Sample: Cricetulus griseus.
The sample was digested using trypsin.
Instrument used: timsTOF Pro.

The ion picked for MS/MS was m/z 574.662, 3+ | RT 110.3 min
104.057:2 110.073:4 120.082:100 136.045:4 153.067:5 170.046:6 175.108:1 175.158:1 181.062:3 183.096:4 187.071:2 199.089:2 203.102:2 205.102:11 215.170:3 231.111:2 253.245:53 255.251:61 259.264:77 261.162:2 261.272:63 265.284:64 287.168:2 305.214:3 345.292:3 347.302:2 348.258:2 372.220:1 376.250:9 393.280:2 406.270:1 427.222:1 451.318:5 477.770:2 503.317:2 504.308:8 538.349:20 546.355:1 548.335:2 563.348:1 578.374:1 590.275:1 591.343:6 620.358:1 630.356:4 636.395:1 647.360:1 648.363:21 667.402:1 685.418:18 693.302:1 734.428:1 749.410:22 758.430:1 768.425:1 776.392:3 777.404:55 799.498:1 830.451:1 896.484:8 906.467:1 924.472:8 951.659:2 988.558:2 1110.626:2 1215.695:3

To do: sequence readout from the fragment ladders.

Precursor: m/z 574.662; charge: 3+; neutral mass: 1720.964 Da.

y series, reading in from the C-terminus, initial value water plus a proton (19.018):
y1 451.318: +432.300 = K(+304.21)
y2 538.349: +87.031 = S
y3 685.418: +147.069 = F
What remains between the final y ion and the whole peptide (MH+)? 1036.55 = a gap that this step does not resolve

b ladder, read from the N-terminal end, beginning with a proton (1.007):
b1 376.250: +375.243 = A with the terminal +304.21
b2 504.308: +128.058 = Q
b3 591.343: +87.035 = S
b4 648.363: +57.020 = G
b5 777.404: +129.041 = E
b6 924.472: +147.068 = F

Between the cleavages of b 924.472 and y 685.418, by the precursor mass: 113.09 = L/I

The peptide assignment is (tmtpro)-AQSGEFIFSK(tmtpro), for which the calculated mass is 1720.965 Da. Telling L from I takes more than these masses.

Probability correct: 0.99
Fragment assignments: imm(F) (120.082); b5 (777.404); a5 (749.410); b4 (648.363); y2 (538.349); y3 (685.418); b1 (376.250); b6 (924.472); b2 (504.308); b3 (591.343); y1 (451.318); b4-H2O (630.356); whole tag (305.214); a1 (348.258); y2-NH3²⁺ (261.162); a3 (563.348); b6-H2O (906.467); y3-H2O (667.402)